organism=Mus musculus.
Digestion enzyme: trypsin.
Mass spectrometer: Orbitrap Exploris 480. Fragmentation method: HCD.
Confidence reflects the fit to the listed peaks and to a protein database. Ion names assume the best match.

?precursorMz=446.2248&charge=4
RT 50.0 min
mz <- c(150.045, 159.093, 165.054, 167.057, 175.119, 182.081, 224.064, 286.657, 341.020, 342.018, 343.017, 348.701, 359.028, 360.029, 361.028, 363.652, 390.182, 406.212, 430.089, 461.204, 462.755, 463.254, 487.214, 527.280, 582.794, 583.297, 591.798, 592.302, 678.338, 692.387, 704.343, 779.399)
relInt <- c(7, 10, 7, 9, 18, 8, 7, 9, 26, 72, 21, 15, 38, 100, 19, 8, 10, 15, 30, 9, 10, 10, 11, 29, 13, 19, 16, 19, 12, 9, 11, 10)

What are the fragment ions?
y(1)+ +R = 175.119 | y(5)++ = 348.701 | y(6)++ +D = 406.212 | y(7)++ +I = 462.755 | y(8)++ +E = 527.280 | y(9)++ +E = 591.798 | b(5)+ = 487.214 | y(9)-H2O++ = 582.794 | y(7)++ 13C = 463.254 | y(9)-H2O++ 13C = 583.297 | y(9)++ 13C = 592.302

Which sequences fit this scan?
* DGKEGIEEIDRHVER	99%